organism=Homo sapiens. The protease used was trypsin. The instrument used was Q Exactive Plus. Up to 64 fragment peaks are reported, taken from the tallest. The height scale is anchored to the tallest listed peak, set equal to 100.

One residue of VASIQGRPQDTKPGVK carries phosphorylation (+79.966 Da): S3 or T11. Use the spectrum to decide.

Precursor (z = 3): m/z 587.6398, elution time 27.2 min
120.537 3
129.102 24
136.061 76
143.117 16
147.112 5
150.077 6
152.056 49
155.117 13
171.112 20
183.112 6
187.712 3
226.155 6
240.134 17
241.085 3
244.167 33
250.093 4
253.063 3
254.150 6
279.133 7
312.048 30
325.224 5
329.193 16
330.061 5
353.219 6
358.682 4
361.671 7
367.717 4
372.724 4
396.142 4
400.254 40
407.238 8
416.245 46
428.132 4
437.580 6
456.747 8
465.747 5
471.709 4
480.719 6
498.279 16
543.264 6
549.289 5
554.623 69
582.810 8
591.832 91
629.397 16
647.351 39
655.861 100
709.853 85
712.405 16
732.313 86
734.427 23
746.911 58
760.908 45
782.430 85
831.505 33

So it is S3: VAS(ph)IQGRPQDTKPGVK. Placement on S3 fits y11++ at 591.832, y6 at 629.397 and y12++ at 655.861; placement on T11 does not.

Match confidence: high, 99%
Marked peaks:
y1-H2O 129.10
a2 143.12
y1 147.11
b2 171.11
b3-H3PO4 240.13
internal PGV 254.15
b4-H3PO4 353.22
y4 400.25
y11++ 591.83
y6 629.40
y12-NH3++ 647.35
y12++ 655.86
y13++ 712.41
y14-H3PO4++ 746.91
y15-H3PO4++ 782.43